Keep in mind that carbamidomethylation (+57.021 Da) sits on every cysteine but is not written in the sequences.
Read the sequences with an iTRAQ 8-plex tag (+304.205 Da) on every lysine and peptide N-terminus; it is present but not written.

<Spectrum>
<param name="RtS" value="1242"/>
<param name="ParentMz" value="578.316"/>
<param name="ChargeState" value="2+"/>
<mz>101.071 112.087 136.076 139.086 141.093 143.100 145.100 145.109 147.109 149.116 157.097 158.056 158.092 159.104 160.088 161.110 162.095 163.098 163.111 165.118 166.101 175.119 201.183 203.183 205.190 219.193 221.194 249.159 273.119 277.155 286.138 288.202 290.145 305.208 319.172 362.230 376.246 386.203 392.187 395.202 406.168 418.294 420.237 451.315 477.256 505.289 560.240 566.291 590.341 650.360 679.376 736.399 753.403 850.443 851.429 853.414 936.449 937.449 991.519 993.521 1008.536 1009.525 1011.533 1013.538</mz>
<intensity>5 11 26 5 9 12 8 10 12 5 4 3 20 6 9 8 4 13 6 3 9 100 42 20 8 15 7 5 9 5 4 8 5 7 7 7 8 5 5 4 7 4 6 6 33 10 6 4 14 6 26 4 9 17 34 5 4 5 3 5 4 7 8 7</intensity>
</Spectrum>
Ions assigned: 175.119 -> y1 +R | 290.145 -> y2 +D | 566.291 -> y4 +YL | 679.376 -> y5 +I | 362.230 -> b1 +G | 477.256 -> b2 +D | 590.341 -> b3 +I | 753.403 -> b4 +Y | 158.092 -> y1-NH3 | 273.119 -> y2-NH3 | 386.203 -> y3-NH3 | 112.087 -> imm(R-NH3) | 136.076 -> imm(Y) | 305.208 -> cleaved tag
Call: GDIYLDR - very high, 98%
Calculated monoisotopic mass: 1154.6238 Da
Backbone bonds with an ion: 6 of 6
Protein's organism: Microcystis aeruginosa

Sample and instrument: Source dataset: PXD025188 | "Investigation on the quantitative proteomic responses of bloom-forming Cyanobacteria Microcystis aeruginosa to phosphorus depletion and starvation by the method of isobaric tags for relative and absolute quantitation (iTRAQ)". This one is from Microcystis aeruginosa. Sample conditions: strain: FACHB-905; material: cells; medium: BG-11 with varied phosphorus; time: 7 days; mixed conditions: phosphorus 5.4 mg/L (2 replicates), 0.054 mg/L (3 replicates), 0 mg/L (3 replicates); fraction: SCX fraction 6. Protein digestion was performed with trypsin. Setup: Q Exactive HF, HCD.